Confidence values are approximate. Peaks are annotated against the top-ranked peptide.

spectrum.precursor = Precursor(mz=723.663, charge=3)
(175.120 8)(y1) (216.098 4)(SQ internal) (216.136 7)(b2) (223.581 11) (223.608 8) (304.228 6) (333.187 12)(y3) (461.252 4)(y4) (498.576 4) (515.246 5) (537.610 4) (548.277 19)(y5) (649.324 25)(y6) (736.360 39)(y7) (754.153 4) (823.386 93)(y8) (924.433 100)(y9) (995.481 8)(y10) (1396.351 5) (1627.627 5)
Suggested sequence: SKANNSQESNNATSSTSQGTR
Estimated probability: 99%
Runners-up: none found
PTMs: none
Matched intensity: 86%
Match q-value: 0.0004
Species: Saccharomyces cerevisiae

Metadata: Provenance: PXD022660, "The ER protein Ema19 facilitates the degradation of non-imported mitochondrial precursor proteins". Species listed for the study: Chlamydomonas reinhardtii and Saccharomyces cerevisiae. Proteolysis was carried out with trypsin. The measurements were made on Q Exactive HF. Multiply charged fragments may be listed at their singly charged m/z, since the data were charge-deconvoluted.